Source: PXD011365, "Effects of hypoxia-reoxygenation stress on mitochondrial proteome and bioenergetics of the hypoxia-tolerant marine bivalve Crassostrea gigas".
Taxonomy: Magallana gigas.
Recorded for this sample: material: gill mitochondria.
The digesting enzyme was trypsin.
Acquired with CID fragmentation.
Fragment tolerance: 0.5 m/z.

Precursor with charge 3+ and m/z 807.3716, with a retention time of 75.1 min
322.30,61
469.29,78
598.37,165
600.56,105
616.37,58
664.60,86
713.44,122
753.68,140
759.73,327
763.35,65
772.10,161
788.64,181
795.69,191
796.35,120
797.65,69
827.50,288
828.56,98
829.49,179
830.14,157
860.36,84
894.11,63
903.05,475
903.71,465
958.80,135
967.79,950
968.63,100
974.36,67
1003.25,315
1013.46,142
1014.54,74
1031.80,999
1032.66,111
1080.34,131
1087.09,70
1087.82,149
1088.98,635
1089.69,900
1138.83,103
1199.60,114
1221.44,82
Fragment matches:
322.30: y2
469.29: b6-H2O
598.37: y4
600.56: y8²⁺
616.37: b7
664.60: y9²⁺
713.44: y5
759.73: y18³⁺
763.35: b8
772.10: y11²⁺
788.64: y19³⁺ or b14-H2O²⁺
797.65: b14²⁺
827.50: y6
828.56: y6 isotope
829.49: y12²⁺
860.36: b9-H2O
894.11: y13-H2O²⁺
903.05: y13²⁺
967.79: y14²⁺
974.36: b10-H2O
1003.25: y15²⁺
1013.46: y7
1014.54: y7 isotope
1031.80: y16²⁺
1088.98: y17²⁺
1138.83: y18²⁺
1199.60: y8
1221.44: b12
Putative peptide: GSVDGAEFDNTKWWNDYIFR
Conf.: 0.99
Modifications: none
Molecular formula: C111H150N28O34
Calculated monoisotopic mass: 2419.0869 Da
Precursor mass error: +2.5 ppm
Share of listed intensity explained: 70%
Measured neutral mass: 2419.093 Da
Residues the ladder does not order: G1-S2, N10-T11, Y17-I18, F19-R20